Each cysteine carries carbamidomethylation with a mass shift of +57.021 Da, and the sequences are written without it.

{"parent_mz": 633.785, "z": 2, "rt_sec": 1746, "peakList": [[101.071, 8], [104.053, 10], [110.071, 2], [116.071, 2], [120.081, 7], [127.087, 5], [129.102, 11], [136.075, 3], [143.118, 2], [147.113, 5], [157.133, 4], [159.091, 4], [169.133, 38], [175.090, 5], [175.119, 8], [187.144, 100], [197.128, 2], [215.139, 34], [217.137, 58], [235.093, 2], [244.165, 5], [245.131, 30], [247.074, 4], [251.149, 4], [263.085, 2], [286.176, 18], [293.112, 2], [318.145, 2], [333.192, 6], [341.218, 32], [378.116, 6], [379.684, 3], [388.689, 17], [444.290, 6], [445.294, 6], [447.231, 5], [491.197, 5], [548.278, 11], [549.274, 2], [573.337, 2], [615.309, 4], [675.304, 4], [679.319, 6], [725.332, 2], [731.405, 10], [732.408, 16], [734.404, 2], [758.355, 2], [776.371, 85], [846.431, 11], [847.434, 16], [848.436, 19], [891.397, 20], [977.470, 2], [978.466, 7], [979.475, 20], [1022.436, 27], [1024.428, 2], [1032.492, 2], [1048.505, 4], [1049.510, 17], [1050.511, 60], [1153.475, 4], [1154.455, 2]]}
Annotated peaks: 175.12 y1, 447.23 y4, 548.28 y5, 679.32 y6, 776.37 y7, 388.69 y7^2+, 891.40 y8, 1022.44 y9, 1153.48 y10, 245.13 b2, 491.20 b4, 758.36 y7-H2O, 379.68 y7-H2O^2+, 217.14 a2, 378.12 internal MMD, 104.05 immonium M
Candidates, best first:
  LMMDPMTGTNR, probability 99%
Mods: none
Calculated mass: 1265.5566 Da
Explained intensity: 36%
Cleavages seen: 8 of 10
Residues whose order the peaks leave open: G8-N10

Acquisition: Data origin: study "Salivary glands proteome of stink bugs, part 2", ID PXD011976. The analysed material came from Nezara viridula. Conditions of this sample: material: salivary glands; sex and stage: mature female; extract: soluble protein extract, trypsin digest. Digestion: trypsin. These spectra were measured on Q Exactive Plus.